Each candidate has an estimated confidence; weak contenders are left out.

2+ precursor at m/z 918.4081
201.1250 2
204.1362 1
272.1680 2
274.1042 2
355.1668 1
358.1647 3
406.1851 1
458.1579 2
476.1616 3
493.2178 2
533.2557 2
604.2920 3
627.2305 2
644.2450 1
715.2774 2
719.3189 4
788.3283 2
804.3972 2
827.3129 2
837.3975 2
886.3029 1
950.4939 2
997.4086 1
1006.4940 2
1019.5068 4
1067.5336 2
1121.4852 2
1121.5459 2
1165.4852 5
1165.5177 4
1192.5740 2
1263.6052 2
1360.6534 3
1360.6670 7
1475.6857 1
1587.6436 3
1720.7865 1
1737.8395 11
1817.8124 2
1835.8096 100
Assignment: DASSDPAADTTSLADAEAK
Confidence in the match: very strong
Other possibilities: none
PTMs: none
Formula: C73H118N20O35
Precursor mass error: -2.8 ppm
Bonds covered: 11 of 18
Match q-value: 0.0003
Peak identities: 201.1250 is y2-NH3, 274.1042 is b3, 458.1579 is b5-H2O, 476.1616 is b5, 533.2557 is y5, 604.2920 is y6, 644.2450 is b7, 715.2774 is b8, 804.3972 is y8, 1006.4940 is y10, 1121.5459 is y11, 1192.5740 is y12, 1263.6052 is y13, 1360.6534 is y14, 1475.6857 is y15, 1720.7865 is y18, 1835.8096 is p

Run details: Sample details: organism: Hordeum vulgare; material: seed embryo; extract: phosphopeptide enrichment (HAMMOC). Digestion protease: trypsin. Instrument for these spectra: TripleTOF 5600.